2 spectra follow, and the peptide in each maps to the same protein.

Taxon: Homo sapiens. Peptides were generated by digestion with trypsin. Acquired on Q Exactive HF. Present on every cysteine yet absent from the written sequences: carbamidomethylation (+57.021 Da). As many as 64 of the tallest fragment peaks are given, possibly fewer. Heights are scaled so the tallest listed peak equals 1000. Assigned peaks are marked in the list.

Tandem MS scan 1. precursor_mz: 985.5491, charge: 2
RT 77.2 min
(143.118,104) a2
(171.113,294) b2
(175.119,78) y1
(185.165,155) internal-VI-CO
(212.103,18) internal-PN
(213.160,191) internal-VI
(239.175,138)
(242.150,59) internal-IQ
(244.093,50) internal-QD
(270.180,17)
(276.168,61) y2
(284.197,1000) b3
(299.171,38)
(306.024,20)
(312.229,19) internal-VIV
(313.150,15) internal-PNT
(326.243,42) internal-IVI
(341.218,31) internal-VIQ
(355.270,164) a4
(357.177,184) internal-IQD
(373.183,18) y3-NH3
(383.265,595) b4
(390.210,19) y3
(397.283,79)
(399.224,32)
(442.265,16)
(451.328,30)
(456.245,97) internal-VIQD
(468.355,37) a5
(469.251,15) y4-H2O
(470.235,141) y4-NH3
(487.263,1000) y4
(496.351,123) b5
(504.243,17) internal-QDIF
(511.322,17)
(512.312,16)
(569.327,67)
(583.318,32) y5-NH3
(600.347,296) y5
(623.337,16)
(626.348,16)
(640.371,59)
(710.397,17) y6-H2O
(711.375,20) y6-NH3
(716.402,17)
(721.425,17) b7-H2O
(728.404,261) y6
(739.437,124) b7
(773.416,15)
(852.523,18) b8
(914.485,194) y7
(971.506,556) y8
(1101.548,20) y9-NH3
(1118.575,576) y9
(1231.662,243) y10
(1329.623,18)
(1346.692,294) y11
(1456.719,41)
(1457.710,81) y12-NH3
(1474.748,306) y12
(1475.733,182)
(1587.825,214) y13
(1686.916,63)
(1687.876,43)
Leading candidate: AVIVIQDIFGWQLPNTR
How sure: near certain, 99%

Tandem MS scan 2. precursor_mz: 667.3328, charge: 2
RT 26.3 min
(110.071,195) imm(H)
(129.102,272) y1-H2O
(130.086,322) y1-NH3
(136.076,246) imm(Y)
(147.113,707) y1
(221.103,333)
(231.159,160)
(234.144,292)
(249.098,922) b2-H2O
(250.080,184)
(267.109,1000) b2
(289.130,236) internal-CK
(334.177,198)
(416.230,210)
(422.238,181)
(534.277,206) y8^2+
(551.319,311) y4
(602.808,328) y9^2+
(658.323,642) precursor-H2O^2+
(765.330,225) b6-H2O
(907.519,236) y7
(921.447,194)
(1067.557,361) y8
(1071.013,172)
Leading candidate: EHCKVEYQIK
How sure: near certain, 99%

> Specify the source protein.
Carboxymethylenebutenolidase homolog (CMBL, Q96DG6).

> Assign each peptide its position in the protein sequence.
AVIVIQDIFGWQLPNTR (44-60), EHCKVEYQIK (196-205).

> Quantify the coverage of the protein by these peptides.
27/245 residues (11%).